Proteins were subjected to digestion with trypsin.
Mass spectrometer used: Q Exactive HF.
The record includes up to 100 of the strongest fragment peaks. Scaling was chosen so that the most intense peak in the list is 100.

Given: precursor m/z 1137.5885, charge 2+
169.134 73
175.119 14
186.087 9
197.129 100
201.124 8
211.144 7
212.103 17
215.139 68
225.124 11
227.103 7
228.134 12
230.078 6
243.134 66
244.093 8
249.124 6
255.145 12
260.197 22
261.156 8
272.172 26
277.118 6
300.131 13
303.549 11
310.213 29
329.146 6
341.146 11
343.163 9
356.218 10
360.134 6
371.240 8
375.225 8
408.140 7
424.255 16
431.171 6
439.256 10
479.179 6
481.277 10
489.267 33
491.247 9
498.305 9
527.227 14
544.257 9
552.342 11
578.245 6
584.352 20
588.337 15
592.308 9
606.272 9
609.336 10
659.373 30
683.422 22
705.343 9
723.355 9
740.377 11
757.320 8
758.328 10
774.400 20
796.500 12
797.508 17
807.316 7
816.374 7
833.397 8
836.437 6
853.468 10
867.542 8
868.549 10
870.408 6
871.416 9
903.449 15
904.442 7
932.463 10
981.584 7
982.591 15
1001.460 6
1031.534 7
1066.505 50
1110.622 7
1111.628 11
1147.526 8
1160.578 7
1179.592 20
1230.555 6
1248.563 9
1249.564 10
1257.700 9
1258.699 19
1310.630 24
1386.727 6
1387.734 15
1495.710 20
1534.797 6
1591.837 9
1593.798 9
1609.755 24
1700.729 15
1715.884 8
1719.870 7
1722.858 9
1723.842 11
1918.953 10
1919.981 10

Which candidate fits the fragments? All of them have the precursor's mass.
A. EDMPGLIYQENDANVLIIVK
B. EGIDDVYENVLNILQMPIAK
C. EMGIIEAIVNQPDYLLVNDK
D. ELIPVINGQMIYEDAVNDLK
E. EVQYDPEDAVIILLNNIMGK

ELIPVINGQMIYEDAVNDLK, candidate D.

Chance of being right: 0.99
Fragment assignments: 260.197 = y2; 375.225 = y3; 489.267 = y4; 588.337 = y5; 659.373 = y6; 774.400 = y7; 903.449 = y8; 1066.505 = y9; 1179.592 = y10; 1310.630 = y11; 1495.710 = y13; 1609.755 = y14; 1918.953 = y17; 243.134 = b2; 356.218 = b3; 552.342 = b5; 225.124 = b2-18; 215.139 = a2; 300.131 = int. NGQ; 310.213 = int. IPV; 329.146 = int. VND; 343.163 = int. NDL; 408.140 = int. YED; 424.255 = int. PVIN; 431.171 = int. NGQM; 479.179 = int. YEDA; 481.277 = int. PVING; 609.336 = int. PVINGQ
Looks chimeric with: MGGNTVTVQNLEVVQVDTENK (2+), giving 261.156 = y2; 360.134 = b4; 491.247 = y4; 606.272 = y5; 705.343 = y6; 833.397 = y7; 932.463 = y8; 1031.534 = y9; 1160.578 = y10; 1715.884 = y15